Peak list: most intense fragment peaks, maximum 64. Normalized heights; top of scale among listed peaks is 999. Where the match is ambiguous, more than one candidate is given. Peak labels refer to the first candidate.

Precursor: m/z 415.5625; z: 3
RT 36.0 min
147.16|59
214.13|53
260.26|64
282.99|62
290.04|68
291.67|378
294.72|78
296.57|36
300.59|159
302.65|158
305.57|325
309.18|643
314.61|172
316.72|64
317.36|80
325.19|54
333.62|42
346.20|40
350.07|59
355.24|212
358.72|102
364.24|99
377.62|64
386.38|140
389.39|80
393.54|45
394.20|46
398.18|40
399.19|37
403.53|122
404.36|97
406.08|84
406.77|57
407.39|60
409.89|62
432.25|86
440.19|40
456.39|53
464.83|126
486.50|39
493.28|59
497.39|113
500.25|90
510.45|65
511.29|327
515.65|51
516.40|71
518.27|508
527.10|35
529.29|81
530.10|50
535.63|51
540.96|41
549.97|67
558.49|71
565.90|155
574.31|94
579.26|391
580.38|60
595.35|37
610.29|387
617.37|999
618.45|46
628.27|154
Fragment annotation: 617.37 y5, 309.18 y5^2, 518.27 y4, 355.24 b7-H2O^2, 314.61 b6^2, 628.27 b6, 358.72 y6^2, 364.24 b7^2, 500.25 y4-H2O, 529.29 b5, 389.39 y3, 260.26 y2, 147.16 y1, 618.45 y5 13C
Leading candidate: EKAEAVVEEIK
Est. probability: 0.99
Modifications: none
Calculated monoisotopic mass: 1243.6660 Da
Error: -0.3 ppm
Matched intensity: 40%
Bond coverage: 6 of 10
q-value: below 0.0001
Protein match: 3-oxoacyl-[acyl-carrier-protein] reductase FabG (fabG, P0A0H9)
Taxon: Staphylococcus aureus
Neutral mass: 1243.666 Da
Order taken from the database: E1-A5

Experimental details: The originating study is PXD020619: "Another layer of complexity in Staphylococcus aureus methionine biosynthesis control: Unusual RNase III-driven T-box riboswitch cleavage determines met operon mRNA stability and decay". Species of origin: Staphylococcus aureus subsp. aureus str. Newman. The sample: strain: Newman; material: cells; medium: chemically defined medium without methionine; treatment: methionine addition after methionine deprivation; dose: 10 mM methionine; time: 240 min after methionine addition; method: Orbitrap Elite, label-free. The peptides come from proteins digested with trypsin. Fragmentation method: CID. Fragments were measured at unit resolution, so match them within 0.5 m/z.